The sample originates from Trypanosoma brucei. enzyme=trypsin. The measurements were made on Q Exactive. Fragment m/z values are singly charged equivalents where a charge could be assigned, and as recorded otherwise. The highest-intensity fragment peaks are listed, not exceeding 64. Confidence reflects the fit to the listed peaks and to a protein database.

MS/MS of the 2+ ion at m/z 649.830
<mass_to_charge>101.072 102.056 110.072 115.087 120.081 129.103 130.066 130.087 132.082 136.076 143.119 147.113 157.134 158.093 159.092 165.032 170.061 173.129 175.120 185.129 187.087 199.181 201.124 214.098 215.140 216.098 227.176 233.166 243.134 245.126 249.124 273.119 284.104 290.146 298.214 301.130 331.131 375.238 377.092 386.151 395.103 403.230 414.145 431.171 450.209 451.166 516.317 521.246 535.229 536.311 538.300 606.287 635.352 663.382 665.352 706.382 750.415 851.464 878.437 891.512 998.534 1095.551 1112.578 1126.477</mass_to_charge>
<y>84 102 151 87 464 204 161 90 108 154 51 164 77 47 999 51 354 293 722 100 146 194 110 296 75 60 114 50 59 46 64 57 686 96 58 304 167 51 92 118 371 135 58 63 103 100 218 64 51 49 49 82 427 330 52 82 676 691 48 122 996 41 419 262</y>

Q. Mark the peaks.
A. 175.120 y1+ +R, 290.146 y2+ +D, 403.230 y3+ +I, 516.317 y4+ +L, 663.382 y5+ +F, 750.415 y6+ +S, 851.464 y7+ +T, 998.534 y8+ +F, 1112.578 y9+ +N, 301.130 b2+ +WN, 158.093 y1-NH3+, 273.119 y2-NH3+, 1095.551 y9-NH3+, 284.104 b2-NH3+, 431.171 b3-NH3+, 199.181 int LI-CO, 227.176 int LI, 249.124 int FT, 120.081 F immonium, 159.092 W immonium

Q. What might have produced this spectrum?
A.
- WNFTSFLIDR, high, 99%